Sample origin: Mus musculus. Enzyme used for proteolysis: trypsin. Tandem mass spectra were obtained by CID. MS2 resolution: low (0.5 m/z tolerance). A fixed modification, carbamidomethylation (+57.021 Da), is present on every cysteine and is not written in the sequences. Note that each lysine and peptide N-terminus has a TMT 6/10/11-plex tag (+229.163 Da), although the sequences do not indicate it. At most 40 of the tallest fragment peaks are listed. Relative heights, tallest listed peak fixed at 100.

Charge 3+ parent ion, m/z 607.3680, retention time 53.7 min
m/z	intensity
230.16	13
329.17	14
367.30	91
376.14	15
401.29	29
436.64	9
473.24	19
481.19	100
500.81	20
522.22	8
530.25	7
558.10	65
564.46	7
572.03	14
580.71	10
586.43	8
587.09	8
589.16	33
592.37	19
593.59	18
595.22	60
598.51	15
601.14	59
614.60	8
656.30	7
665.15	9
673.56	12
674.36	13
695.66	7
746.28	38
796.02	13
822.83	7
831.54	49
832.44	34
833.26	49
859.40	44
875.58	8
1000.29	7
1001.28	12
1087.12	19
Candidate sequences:
  VTWAGDLDKK | probable, 95%
Modifications: only the fixed ones; Molecular formula: C75[13C]12H141N16[15N]3O22; Monoisotopic mass: 1819.0812 Da; Precursor mass error: +0.5 ppm; Bond coverage: 5 of 9; Neutral mass: 1819.082 Da; Order taken from the database: W3-D6, L7-D8
Identified fragments:
230.16	13	unassigned
329.17	14	b1
367.30	91	y2^2
376.14	15	y1
401.29	29	unassigned
436.64	9	unassigned
473.24	19	unassigned
481.19	100	y4^2
500.81	20	unassigned
522.22	8	unassigned
530.25	7	unassigned
558.10	65	unassigned
564.46	7	unassigned
572.03	14	unassigned
580.71	10	unassigned
586.43	8	unassigned
587.09	8	unassigned
589.16	33	unassigned
592.37	19	unassigned
593.59	18	unassigned
595.22	60	unassigned
598.51	15	unassigned
601.14	59	parent-H2O^3
614.60	8	unassigned
656.30	7	unassigned
665.15	9	unassigned
673.56	12	unassigned
674.36	13	unassigned
695.66	7	y8^2
746.28	38	y9^2
796.02	13	unassigned
822.83	7	unassigned
831.54	49	unassigned
832.44	34	unassigned
833.26	49	unassigned
859.40	44	b6
875.58	8	unassigned
1000.29	7	unassigned
1001.28	12	unassigned
1087.12	19	unassigned